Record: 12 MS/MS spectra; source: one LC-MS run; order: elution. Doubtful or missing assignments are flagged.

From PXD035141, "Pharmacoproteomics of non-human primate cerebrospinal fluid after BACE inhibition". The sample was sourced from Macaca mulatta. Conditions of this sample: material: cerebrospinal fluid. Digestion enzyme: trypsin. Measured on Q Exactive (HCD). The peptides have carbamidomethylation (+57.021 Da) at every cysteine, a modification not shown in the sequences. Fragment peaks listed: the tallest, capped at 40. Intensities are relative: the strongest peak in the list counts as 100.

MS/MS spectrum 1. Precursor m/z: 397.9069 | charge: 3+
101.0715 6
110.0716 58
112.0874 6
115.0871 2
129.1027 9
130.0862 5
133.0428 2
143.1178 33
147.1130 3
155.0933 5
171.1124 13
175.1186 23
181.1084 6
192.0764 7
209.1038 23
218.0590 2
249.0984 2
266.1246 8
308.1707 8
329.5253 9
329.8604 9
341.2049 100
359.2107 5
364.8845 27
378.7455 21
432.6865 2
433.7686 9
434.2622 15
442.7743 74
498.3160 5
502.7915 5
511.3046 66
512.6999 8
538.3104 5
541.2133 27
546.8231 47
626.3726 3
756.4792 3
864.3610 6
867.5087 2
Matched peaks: 341.20 y8^3, 442.77 y7^2, 511.30 y8^2, 110.07 immonium H, 546.82 y9^2, 143.12 a2, 364.88 y9^3, 209.10 AH internal, 175.12 y1, 378.75 y6^2, 434.26 y7-17^2, 171.11 b2, 266.12 HQ internal, 308.17 b3, 112.09 immonium R-17, 101.07 immonium Q, 181.11 AH-28 internal, 502.79 y8-17^2, 498.32 y4-17, 538.31 y9-17^2, 756.48 y6, 626.37 y5-17, 867.51 y7-17
Rank 1: VAHQLQALRR (99%)
Elemental formula: C51H90N20O13 | Theoretical neutral mass: 1190.6996 Da | Precursor mass error: -0.6 ppm

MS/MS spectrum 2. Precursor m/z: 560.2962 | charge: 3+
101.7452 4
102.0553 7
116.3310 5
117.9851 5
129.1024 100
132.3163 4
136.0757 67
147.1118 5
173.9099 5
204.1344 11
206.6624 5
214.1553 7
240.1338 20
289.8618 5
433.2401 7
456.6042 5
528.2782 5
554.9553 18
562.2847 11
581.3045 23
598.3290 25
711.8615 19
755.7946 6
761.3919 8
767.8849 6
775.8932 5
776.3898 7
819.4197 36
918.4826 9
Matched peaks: 129.10 y1-18, 136.08 immonium Y, 819.42 y7, 598.33 b5, 581.30 b5-17, 240.13 b2-17, 711.86 y12^2, 204.13 y2, 562.28 y5, 918.48 y8, 761.39 b6, 102.06 immonium E, 776.39 y13^2+i, 433.24 y4, 147.11 y1, 775.89 y13^2
Rank 1: KQINNYVEKETQGK (99%)
Elemental formula: C72H119N21O25 | Theoretical neutral mass: 1677.8686 Da | Precursor mass error: -1.1 ppm

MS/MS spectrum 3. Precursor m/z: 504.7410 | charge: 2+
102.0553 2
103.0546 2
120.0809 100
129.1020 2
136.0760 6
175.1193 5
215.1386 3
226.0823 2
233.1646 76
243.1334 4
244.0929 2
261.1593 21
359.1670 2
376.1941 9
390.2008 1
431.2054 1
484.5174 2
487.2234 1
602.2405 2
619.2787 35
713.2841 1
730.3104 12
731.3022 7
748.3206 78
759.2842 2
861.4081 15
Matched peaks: 120.08 immonium F, 748.32 y6, 233.16 a2, 619.28 y5, 261.16 b2, 861.41 y7, 730.31 b6-17, 376.19 y3, 731.30 y6-17, 175.12 y1, 243.13 LE internal, 215.14 LE-28 internal, 244.09 EN internal, 226.08 EN-18 internal, 102.06 immonium E, 359.17 y3-17, 487.22 b4-17, 390.20 b3, 431.21 y7^2
Rank 1: FLENENSR (99%)
Elemental formula: C42H65N13O16 | Theoretical neutral mass: 1007.4672 Da | Precursor mass error: +0.2 ppm

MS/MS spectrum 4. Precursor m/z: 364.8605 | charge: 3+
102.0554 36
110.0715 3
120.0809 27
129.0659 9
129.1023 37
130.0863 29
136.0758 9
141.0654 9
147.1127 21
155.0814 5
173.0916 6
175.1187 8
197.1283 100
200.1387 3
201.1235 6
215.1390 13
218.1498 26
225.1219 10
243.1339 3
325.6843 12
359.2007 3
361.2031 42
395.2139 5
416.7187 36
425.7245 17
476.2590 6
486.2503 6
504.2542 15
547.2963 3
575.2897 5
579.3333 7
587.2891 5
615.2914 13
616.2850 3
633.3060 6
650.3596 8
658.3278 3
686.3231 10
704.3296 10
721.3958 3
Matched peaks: 361.20 y6^2, 129.10 y1-18, 102.06 a1, 416.72 y7-18^2, 130.09 y1-17, 120.08 immonium F, 218.15 y2, 147.11 y1, 425.72 y7^2, 504.25 EAFR internal, 215.14 a2, 325.68 y5^2, 225.12 b2-18, 650.36 y5, 201.12 y2-17, 243.13 b2, 200.14 y2-18, 721.40 y6
Rank 1: ELEAFREAK (99%)
Elemental formula: C48H77N13O16 | Theoretical neutral mass: 1091.5611 Da | Precursor mass error: -1.3 ppm

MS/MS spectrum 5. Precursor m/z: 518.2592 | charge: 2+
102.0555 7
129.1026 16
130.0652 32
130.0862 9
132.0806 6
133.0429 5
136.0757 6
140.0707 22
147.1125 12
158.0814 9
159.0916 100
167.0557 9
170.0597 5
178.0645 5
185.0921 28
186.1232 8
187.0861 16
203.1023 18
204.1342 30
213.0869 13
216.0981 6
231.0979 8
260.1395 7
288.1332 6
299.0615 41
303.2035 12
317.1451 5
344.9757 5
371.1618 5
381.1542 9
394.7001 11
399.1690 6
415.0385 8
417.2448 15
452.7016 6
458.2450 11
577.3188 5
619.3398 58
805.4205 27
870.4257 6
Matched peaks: 159.09 immonium W, 619.34 y6, 204.13 y2, 805.42 y7, 203.10 a2, 129.10 y1-18, 417.24 y4, 213.09 b2-18, 147.11 y1, 303.20 y3, 394.70 y7-17^2, 130.09 y1-17, 231.10 b2, 186.12 y2-18, 102.06 a1, 260.14 TW-28 internal, 288.13 TW internal, 399.17 b3-18, 216.10 TN internal, 317.15 TTN internal
Rank 1: ETWTTNVGK (99%)
Elemental formula: C45H70N12O16 | Theoretical neutral mass: 1034.5033 Da | Precursor mass error: +0.6 ppm

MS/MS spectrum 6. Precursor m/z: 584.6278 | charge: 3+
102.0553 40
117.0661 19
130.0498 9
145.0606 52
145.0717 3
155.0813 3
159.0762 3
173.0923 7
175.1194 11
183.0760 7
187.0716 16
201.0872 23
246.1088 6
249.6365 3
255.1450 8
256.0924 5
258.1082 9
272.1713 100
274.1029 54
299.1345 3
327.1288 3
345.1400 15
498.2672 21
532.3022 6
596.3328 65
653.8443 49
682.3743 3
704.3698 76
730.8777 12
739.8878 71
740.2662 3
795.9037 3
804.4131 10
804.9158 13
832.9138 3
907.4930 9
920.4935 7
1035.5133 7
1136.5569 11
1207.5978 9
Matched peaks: 272.17 y2, 704.37 y13^2, 739.89 y14^2, 596.33 y11^2, 274.10 b3, 145.06 b2, 653.84 y12^2, 102.06 immonium E, 201.09 EA internal, 498.27 y4, 117.07 a2, 187.07 GE internal, 345.14 b4, 804.92 y15^2+i, 730.88 y14-18^2, 175.12 y1, 804.41 y15^2, 258.11 GEA internal, 907.49 y8, 255.15 y2-17, 183.08 EA-18 internal, 173.09 AT internal, 532.30 y9^2, 246.11 a3, 256.09 b3-18, 327.13 b4-18, 832.91 y16^2, 249.64 y4^2, 155.08 AT-18 internal, 159.08 GE-28 internal
Rank 1: SGEATDGARPQALPEPR (99%)
Elemental formula: C72H118N24O27 | Theoretical neutral mass: 1750.8598 Da | Precursor mass error: +1.0 ppm

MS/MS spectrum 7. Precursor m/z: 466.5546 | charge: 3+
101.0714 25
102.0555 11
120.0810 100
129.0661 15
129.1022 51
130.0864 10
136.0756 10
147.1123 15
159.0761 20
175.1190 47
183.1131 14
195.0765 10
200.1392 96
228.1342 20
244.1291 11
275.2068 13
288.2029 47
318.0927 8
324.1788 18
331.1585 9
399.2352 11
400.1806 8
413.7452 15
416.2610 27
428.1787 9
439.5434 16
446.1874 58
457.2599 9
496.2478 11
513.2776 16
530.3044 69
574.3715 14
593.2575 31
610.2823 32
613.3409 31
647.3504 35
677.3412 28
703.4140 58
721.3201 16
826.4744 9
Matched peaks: 120.08 immonium F, 530.30 y4, 446.19 b4, 175.12 y1, 288.20 y2, 593.26 b5, 613.34 y5-64, 677.34 y5, 416.26 y3, 101.07 immonium Q, 513.28 y4-17, 721.32 b6, 399.24 y3-17, 244.13 b2, 428.18 b4-18, 331.16 b3, 318.09 DSD internal
Rank 1: KDSDFQM(+15.99)NQLR (99%)
Elemental formula: C57H92N18O21S | Theoretical neutral mass: 1396.6405 Da | Precursor mass error: +1.0 ppm

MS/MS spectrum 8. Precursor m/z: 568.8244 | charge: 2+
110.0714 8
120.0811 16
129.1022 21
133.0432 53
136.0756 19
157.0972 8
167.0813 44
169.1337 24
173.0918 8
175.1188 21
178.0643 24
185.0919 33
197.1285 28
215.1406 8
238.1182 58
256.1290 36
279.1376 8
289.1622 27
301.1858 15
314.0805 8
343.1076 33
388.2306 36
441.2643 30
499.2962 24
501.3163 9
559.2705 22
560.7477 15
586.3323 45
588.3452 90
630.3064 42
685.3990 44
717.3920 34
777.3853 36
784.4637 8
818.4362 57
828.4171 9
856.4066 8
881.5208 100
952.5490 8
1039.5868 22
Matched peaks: 881.52 y9, 238.12 b3-18, 586.33 y6, 685.40 y7, 167.08 b2-18, 256.13 b3, 185.09 b2, 441.26 y9^2, 197.13 PV internal, 499.30 y5, 169.13 PV-28 internal, 1039.59 y11, 175.12 y1, 784.46 y8, 157.10 a2, 952.55 y10
Rank 1: PSAPVVSGPAVR (90%)
Elemental formula: C50H85N15O15 | Theoretical neutral mass: 1135.6350 Da | Precursor mass error: -0.6 ppm
Probable co-eluting peptide: CCTESLVNR, charge 2, m/z 569.75; its peaks: 289.16 y2, 388.23 y3, 501.32 y4, 588.35 y5, 717.39 y6, 818.44 y7

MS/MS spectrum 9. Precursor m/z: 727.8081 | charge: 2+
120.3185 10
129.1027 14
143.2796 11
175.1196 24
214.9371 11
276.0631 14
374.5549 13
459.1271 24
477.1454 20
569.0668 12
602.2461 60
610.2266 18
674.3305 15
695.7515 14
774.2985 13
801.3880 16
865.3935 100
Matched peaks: 865.39 y8, 459.13 b4-18, 477.15 b4, 801.39 y8-64, 129.10 y1-18, 276.06 b2
Rank 1: DCNSLPGVM(+15.99)GTCK (90%)
Elemental formula: C56H95N17O22S3 | Theoretical neutral mass: 1453.6000 Da | Precursor mass error: +1.2 ppm

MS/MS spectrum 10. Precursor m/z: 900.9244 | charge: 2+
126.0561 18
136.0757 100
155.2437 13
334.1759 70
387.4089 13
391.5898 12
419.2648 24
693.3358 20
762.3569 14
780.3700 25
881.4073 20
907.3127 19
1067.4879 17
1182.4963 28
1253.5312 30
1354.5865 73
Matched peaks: 136.08 immonium Y, 1354.59 y13, 334.18 b3, 1253.53 y12, 1182.50 y11, 780.37 y7, 881.41 y8, 693.34 y6, 1067.49 y10, 762.36 y7-18
Rank 1: LGYITADGETSGSITCR (99%)
Elemental formula: C74H121N21O29S | Theoretical neutral mass: 1799.8360 Da | Precursor mass error: -1.0 ppm

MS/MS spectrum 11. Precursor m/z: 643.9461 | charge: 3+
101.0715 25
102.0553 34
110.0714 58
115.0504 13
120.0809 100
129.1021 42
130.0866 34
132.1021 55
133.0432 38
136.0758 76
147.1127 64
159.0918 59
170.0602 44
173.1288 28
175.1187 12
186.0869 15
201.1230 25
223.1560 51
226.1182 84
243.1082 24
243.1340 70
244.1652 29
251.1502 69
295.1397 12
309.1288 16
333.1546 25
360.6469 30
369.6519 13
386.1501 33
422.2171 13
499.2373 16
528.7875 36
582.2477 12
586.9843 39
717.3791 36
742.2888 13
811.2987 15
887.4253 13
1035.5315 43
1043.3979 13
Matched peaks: 243.13 y2-18, 110.07 immonium H, 132.10 y1, 133.04 immonium C(cam), 102.06 immonium E, 101.07 immonium Q, 309.13 b3, 811.30 b7-18, 742.29 b6, 1043.40 b9, 887.43 y7, 422.22 b4, 582.25 b5
Rank 1: NGHICCSVDPQCLQEL (90%)
Elemental formula: C77H124N24O28S3 | Theoretical neutral mass: 1928.8179 Da | Precursor mass error: -0.7 ppm

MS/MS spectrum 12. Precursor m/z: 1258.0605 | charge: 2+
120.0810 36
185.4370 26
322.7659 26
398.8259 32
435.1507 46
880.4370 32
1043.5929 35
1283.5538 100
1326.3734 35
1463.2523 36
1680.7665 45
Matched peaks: 1283.55 y10, 435.15 b4, 120.08 immonium F, 880.44 y7
Rank 1: DGFDISSNPWICDQNLSDLYR (60%); else anything else (40%)